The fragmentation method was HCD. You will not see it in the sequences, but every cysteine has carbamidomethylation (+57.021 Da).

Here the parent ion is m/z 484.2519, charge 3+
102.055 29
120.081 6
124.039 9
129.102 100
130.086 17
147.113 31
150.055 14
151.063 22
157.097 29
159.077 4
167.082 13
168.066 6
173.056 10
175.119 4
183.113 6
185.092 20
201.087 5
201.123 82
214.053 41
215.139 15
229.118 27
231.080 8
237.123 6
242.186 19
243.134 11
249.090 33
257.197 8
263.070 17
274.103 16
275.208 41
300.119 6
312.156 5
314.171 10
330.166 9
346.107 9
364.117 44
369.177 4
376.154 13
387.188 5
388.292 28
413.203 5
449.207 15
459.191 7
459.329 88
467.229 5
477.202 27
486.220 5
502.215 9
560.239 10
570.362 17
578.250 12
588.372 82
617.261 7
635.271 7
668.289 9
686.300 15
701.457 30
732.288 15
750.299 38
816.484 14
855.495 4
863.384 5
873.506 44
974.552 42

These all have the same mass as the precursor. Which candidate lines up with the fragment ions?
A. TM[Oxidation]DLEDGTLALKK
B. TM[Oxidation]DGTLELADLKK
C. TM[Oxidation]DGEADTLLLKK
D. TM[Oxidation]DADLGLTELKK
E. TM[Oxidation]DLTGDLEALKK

Best fit: E
Totals of matched b and y ions: 8 for A, 7 for B, 5 for C, 5 for D and 16 for E.

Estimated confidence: almost certain
Interpreted peaks:
- 147.113: y(1)
- 275.208: y(2)
- 388.292: y(3)
- 459.329: y(4)
- 588.372: y(5)
- 701.457: y(6)
- 816.484: y(7)
- 873.506: y(8)
- 974.552: y(9)
- 249.090: b(2)
- 364.117: b(3)
- 477.202: b(4)
- 578.250: b(5)
- 635.271: b(6)
- 750.299: b(7)
- 863.384: b(8)
- 129.102: y(1)-H2O
- 130.086: y(1)-NH3
- 257.197: y(2)-H2O
- 570.362: y(5)-H2O
- 855.495: y(8)-H2O
- 185.092: b(2)-CH4SO
- 231.080: b(2)-H2O
- 300.119: b(3)-CH4SO
- 346.107: b(3)-H2O
- 413.203: b(4)-CH4SO
- 459.191: b(4)-H2O
- 560.239: b(5)-H2O
- 617.261: b(6)-H2O
- 686.300: b(7)-CH4SO
- 732.288: b(7)-H2O
- 449.207: a(4)
- 159.077: internal-TG
- 173.056: internal-GD
- 201.087: internal-EA
- 201.123: internal-DL-CO
- 215.139: internal-LT
- 229.118: internal-DL
- 242.186: internal-LK
- 243.134: internal-LE
- 263.070: internal-M[Oxidation]D
- 274.103: internal-TGD
- 312.156: internal-DLT-H2O
- 314.171: internal-LEA
- 330.166: internal-DLT
- 376.154: internal-M[Oxidation]DL
- 387.188: internal-DLTG
- 102.055: Imm-E